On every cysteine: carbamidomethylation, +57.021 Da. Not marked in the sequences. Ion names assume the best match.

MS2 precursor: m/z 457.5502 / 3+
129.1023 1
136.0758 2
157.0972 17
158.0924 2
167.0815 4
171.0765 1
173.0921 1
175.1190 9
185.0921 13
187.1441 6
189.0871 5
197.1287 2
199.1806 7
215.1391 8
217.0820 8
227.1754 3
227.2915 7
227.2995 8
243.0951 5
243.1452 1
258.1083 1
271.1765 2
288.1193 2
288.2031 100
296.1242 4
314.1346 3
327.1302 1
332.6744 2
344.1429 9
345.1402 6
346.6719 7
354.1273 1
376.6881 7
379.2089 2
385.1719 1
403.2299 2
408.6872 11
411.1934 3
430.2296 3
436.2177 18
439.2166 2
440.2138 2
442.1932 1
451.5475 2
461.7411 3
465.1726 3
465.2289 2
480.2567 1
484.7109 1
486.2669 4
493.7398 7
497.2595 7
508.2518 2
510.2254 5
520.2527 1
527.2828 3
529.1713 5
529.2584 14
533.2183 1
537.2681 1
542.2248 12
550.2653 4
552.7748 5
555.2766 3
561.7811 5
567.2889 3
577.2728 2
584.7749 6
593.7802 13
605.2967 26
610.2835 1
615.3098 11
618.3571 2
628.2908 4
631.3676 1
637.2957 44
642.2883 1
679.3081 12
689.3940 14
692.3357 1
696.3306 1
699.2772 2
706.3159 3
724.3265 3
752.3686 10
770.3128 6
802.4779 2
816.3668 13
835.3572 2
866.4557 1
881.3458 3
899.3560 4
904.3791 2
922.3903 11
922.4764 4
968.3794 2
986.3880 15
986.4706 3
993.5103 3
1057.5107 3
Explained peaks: 175.1190 -> y1 +R, 288.2031 -> y2 +I, 403.2299 -> y3 +D, 550.2653 -> y4 +M[Oxidation], 679.3081 -> y5 +E, 816.3668 -> y6 +H, 408.6872 -> y6²⁺, 465.2289 -> y7²⁺ +L, 986.4706 -> y8 +G, 493.7398 -> y8²⁺, 1057.5107 -> y9 +A, 529.2584 -> y9²⁺, 593.7802 -> y10²⁺ +E, 637.2957 -> y11²⁺ +S, 185.0921 -> b2 +PS, 314.1346 -> b3 +E, 385.1719 -> b4 +A, 442.1932 -> b5 +G, 555.2766 -> b6 +L, 692.3357 -> b7 +H, 346.6719 -> b7²⁺, 411.1934 -> b8²⁺ +E, 484.7109 -> b9²⁺ +M[Oxidation], 542.2248 -> b10²⁺ +D, 158.0924 -> y1-NH3, 271.1765 -> y2-NH3, 486.2669 -> y4-CH4SO, 615.3098 -> y5-CH4SO, 752.3686 -> y6-CH4SO, 376.6881 -> y6-CH4SO²⁺, 922.4764 -> y8-CH4SO, 461.7411 -> y8-CH4SO²⁺, 993.5103 -> y9-CH4SO, 497.2595 -> y9-CH4SO²⁺, 520.2527 -> y9-H2O²⁺, 561.7811 -> y10-CH4SO²⁺, 584.7749 -> y10-H2O²⁺, 605.2967 -> y11-CH4SO²⁺, 628.2908 -> y11-H2O²⁺, 167.0815 -> b2-H2O, 296.1242 -> b3-H2O, 537.2681 -> b6-H2O, 533.2183 -> b10-H2O²⁺, 157.0972 -> a2, 527.2828 -> a6, 436.2177 -> precursor-CH4SO³⁺, 451.5475 -> precursor-H2O³⁺, 189.0871 -> int SE-CO, 217.0820 -> int SE, 258.1083 -> int EAG, 288.1193 -> int SEA, 345.1402 -> int SEAG, 379.2089 -> int AGLH, 529.1713 -> int HEM[Oxidation]D
Top hit: PSEAGLHEM[Oxidation]DIR (prob. 99%)
Modifications: oxidation on M9; Molecular formula: C56H91N17O21S; Monoisotopic mass: 1369.6296 Da; Backbone bonds with an ion: 11 of 11; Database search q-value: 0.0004; From protein: Filamin-A (FLNA, P21333); Residues: 1834-1845; Taxon: Homo sapiens

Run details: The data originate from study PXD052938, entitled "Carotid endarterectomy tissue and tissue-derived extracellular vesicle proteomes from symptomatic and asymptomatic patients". The sample is from Homo sapiens. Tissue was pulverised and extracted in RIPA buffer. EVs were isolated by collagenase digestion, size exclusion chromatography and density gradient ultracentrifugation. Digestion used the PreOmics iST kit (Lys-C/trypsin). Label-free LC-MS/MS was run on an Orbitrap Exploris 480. The enzyme used for digestion was trypsin. MS2 spectra: HCD, acquired on Orbitrap Exploris 480.